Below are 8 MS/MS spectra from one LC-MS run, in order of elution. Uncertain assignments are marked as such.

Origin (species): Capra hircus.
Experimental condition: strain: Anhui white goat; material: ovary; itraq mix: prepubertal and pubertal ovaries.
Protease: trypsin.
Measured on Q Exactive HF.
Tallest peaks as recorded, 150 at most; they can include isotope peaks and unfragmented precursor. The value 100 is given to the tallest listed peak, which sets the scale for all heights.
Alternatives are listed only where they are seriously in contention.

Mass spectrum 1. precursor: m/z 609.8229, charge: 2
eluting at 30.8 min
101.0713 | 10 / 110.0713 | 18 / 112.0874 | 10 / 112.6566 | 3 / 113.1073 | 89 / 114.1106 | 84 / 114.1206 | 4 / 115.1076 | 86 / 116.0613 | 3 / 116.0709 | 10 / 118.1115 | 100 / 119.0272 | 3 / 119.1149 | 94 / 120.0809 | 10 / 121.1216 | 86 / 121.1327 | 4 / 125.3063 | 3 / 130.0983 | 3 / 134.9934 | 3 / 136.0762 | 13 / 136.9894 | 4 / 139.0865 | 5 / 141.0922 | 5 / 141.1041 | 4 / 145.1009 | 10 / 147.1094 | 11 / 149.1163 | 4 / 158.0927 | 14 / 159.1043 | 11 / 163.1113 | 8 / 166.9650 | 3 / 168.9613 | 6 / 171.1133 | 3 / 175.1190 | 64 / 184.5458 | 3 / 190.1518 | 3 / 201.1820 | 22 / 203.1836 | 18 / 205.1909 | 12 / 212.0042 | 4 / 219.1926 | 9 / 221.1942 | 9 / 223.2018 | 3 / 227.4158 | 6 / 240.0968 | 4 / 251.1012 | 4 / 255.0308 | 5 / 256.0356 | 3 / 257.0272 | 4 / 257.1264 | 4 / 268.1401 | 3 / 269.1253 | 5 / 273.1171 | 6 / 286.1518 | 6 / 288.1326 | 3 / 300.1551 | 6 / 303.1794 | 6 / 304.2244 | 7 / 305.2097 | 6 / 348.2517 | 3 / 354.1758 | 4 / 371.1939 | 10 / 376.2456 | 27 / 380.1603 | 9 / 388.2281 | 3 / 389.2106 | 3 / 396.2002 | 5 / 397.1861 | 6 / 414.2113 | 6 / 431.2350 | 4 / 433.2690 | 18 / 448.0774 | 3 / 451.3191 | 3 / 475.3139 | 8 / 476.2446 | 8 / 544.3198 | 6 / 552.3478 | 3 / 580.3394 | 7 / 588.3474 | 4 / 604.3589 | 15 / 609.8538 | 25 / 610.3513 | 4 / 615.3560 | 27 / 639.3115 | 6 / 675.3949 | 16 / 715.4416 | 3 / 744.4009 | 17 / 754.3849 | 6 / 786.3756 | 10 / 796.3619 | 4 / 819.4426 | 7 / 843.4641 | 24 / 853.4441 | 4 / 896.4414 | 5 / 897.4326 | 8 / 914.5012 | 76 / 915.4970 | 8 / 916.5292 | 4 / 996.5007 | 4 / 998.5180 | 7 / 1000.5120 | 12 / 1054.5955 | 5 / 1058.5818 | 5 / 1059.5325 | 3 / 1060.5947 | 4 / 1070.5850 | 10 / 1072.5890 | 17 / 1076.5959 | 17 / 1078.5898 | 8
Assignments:
175.1190  y1 +R
389.2106  y3 +VD
476.2446  y4 +S
639.3115  y5 +Y
786.3756  y6 +F
433.2690  b1 +(itraq8)-Q
580.3394  b2 +F
158.0927  y1-NH3
273.1171  y2-NH3
552.3478  a2
101.0713  imm. Q
112.0874  imm. R-NH3
136.0762  imm. Y
305.2097  cleaved tag
113.1073  reporter ion
114.1106  reporter ion
114.1206  reporter ion
115.1076  reporter ion
118.1115  reporter ion
119.1149  reporter ion
121.1216  reporter ion
Top candidate: (itraq8)-QFYSVDR
Probability correct: 0.60
Looks chimeric with: (itraq8)-AVEALQQR (2+), giving y3 431.2350, b2 475.3139, y4 544.3198, b3 604.3589, y5 615.3560, b4 675.3949, y6 744.4009, y7 843.4641

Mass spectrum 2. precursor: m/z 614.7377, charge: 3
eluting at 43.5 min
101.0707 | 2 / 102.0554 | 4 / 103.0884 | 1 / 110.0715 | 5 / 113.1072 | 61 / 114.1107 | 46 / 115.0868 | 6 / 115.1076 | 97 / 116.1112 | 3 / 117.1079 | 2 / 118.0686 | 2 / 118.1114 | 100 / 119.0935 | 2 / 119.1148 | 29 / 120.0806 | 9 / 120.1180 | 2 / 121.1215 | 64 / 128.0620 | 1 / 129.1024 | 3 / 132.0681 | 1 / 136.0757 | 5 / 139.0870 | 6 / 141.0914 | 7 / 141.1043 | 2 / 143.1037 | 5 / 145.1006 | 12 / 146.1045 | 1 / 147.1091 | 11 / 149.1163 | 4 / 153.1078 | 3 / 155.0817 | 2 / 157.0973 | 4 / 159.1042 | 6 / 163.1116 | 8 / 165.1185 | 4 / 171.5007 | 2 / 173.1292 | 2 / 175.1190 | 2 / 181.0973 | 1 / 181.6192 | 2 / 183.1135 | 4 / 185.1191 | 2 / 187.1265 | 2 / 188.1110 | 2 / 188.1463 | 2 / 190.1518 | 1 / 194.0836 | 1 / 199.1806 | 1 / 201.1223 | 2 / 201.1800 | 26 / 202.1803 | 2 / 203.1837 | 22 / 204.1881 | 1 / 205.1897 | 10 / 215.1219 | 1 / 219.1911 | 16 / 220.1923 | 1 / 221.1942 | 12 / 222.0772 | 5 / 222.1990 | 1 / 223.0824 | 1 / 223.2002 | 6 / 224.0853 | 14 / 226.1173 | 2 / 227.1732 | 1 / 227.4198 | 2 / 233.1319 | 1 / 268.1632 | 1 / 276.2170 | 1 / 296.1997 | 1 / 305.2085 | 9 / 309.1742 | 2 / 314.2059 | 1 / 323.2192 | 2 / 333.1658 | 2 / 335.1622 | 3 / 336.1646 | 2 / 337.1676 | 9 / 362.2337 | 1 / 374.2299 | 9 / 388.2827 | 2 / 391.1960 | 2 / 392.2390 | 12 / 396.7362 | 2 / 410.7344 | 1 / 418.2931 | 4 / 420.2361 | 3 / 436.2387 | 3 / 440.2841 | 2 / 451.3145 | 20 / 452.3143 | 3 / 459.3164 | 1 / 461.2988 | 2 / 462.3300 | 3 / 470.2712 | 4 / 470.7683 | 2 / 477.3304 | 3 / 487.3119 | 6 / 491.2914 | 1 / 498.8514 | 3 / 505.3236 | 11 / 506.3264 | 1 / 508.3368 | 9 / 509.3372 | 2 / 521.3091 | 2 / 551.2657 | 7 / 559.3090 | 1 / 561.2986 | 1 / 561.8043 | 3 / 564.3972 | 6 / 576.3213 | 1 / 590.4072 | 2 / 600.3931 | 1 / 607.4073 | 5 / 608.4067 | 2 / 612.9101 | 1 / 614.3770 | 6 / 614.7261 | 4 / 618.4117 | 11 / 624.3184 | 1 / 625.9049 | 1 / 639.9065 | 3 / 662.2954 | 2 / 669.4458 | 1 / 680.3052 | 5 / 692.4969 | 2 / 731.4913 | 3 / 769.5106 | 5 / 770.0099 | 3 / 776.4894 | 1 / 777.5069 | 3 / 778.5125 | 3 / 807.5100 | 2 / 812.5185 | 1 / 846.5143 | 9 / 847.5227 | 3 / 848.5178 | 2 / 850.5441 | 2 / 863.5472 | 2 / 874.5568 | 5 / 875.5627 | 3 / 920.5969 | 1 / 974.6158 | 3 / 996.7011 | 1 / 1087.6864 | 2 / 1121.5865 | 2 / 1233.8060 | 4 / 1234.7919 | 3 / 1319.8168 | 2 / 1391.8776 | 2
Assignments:
451.3145  y1 +K(itraq8)
564.3972  y2 +I
996.7011  y3 +K(itraq8)
498.8514  y3²⁺
612.9101  y5²⁺ +LD
669.4458  y6²⁺ +L
392.2390  b1 +(itraq8)-S
505.3236  b2 +I
618.4117  b3 +L
731.4913  b4 +L
846.5143  b5 +D
639.9065  b6²⁺ +K(itraq8)
487.3119  b2-H2O
600.3931  b3-H2O
477.3304  a2
590.4072  a3
305.2085  cleaved tag
113.1072  reporter ion
114.1107  reporter ion
115.1076  reporter ion
116.1112  reporter ion
117.1079  reporter ion
118.1114  reporter ion
119.1148  reporter ion
120.1180  reporter ion
121.1215  reporter ion
452.3143  y1 isotope
506.3264  b2 isotope
847.5227  b5 isotope
Top candidate: (itraq8)-SILLDK(itraq8)IK(itraq8)
Probability correct: 0.90
Residues the ladder does not order: none

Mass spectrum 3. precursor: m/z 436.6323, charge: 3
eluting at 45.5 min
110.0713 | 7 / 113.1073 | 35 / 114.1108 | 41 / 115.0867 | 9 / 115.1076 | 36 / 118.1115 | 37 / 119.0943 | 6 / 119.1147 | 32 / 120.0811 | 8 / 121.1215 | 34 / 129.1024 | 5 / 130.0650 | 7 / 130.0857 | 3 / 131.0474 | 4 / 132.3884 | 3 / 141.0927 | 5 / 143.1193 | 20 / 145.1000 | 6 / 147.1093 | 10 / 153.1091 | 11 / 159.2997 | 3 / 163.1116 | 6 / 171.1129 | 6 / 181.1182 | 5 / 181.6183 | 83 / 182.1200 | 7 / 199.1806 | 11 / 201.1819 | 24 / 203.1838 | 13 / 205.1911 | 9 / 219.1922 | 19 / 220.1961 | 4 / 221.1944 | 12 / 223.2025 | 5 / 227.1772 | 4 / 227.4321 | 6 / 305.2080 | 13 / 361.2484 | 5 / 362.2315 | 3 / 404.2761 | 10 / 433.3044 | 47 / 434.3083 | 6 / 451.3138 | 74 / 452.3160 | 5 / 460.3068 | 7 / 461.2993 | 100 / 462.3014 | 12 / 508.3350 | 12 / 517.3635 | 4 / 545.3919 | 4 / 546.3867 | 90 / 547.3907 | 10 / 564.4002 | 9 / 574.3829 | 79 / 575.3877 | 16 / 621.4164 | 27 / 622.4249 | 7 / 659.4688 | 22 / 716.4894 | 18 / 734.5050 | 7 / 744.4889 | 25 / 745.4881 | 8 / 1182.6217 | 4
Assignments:
451.3138  y1 +K(itraq8)
564.4002  y2 +I
621.4164  y3 +G
734.5050  y4 +L
362.2315  b1 +(itraq8)-G
574.3829  b3 +LV
744.4889  b5 +LG
433.3044  y1-H2O
716.4894  y4-H2O
546.3867  a3
305.2080  cleaved tag
113.1073  reporter ion
114.1108  reporter ion
115.1076  reporter ion
118.1115  reporter ion
119.1147  reporter ion
121.1215  reporter ion
434.3083  y1-H2O isotope
452.3160  y1 isotope
547.3907  a3 isotope
575.3877  b3 isotope
622.4249  y3 isotope
745.4881  b5 isotope
Top candidate: (itraq8)-GLVLGIK(itraq8)
Probability correct: 0.70
Other contenders: (itraq8)-GVLLGIK(itraq8) (confidence 0.05)

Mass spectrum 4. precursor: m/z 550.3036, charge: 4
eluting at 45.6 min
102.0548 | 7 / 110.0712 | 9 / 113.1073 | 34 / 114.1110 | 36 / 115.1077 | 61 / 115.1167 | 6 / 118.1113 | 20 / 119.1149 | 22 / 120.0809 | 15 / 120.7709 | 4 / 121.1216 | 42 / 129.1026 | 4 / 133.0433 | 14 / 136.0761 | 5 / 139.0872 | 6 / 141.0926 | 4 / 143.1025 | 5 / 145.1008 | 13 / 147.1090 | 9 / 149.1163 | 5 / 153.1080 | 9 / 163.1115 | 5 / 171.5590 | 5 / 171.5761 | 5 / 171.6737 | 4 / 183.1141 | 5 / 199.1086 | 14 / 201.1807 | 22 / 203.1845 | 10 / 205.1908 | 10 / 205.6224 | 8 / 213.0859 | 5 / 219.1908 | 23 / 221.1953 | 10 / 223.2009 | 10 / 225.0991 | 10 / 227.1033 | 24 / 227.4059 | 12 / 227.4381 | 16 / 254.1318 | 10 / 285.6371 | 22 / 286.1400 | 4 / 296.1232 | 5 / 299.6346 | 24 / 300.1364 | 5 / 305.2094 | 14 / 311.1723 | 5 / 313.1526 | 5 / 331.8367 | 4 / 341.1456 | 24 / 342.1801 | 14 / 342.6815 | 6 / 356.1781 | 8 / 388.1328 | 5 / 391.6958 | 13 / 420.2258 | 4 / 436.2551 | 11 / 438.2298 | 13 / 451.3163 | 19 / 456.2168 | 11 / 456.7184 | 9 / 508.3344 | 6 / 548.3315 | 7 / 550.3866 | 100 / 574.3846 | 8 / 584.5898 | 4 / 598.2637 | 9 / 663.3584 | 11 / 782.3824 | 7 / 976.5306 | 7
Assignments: -
Top candidate: unassigned

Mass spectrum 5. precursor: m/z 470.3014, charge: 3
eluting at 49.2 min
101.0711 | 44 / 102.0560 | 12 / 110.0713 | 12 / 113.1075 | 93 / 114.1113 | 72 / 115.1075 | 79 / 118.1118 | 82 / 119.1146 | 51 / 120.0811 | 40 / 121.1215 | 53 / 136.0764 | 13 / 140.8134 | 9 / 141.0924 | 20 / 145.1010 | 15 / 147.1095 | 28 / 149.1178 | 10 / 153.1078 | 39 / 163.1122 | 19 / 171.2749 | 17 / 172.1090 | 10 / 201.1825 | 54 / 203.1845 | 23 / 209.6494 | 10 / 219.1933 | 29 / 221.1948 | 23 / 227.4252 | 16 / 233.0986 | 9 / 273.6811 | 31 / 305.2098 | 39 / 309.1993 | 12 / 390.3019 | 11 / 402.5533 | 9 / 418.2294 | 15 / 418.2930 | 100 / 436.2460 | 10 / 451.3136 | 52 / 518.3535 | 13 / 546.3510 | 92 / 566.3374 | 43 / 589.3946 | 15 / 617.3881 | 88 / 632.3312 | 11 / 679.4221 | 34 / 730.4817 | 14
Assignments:
451.3136  y1 +K(itraq8)
566.3374  y2 +D
679.4221  y3 +L
418.2930  b1 +(itraq8)-I
546.3510  b2 +Q
617.3881  b3 +A
390.3019  a1
518.3535  a2
589.3946  a3
101.0711  imm. Q
305.2098  cleaved tag
113.1075  reporter ion
114.1113  reporter ion
115.1075  reporter ion
118.1118  reporter ion
119.1146  reporter ion
121.1215  reporter ion
Top candidate: (itraq8)-IQALLDK(itraq8)
Probability correct: 0.90
Residues the ladder does not order: none

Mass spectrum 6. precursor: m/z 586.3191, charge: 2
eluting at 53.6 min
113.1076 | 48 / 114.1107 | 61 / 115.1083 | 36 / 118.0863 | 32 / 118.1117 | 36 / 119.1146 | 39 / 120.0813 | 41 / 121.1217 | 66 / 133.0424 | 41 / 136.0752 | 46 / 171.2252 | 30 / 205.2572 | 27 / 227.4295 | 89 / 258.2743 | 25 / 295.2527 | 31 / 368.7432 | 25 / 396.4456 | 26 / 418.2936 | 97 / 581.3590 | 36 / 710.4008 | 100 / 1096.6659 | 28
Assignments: -
Top candidate: unidentified

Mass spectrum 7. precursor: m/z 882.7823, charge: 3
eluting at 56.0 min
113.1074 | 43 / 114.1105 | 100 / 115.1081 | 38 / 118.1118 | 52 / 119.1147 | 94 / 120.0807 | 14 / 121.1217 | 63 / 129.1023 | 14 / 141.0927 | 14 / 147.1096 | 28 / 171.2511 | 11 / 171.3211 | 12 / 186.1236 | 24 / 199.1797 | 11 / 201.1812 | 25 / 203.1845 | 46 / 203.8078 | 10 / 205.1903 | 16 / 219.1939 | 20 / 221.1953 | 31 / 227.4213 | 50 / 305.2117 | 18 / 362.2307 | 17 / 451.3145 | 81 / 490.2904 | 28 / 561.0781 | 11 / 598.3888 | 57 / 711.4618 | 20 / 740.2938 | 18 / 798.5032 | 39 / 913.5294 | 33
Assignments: -
Top candidate: no reliable match

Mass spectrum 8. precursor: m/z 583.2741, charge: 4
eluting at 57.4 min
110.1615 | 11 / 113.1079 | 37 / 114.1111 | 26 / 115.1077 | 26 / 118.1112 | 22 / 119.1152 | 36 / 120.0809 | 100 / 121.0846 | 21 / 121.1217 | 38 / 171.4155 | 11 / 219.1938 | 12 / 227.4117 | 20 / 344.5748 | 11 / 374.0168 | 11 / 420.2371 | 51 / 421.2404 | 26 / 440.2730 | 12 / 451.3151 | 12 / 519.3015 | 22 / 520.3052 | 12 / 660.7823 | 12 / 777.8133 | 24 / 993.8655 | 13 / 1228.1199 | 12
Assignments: -
Top candidate: no reliable match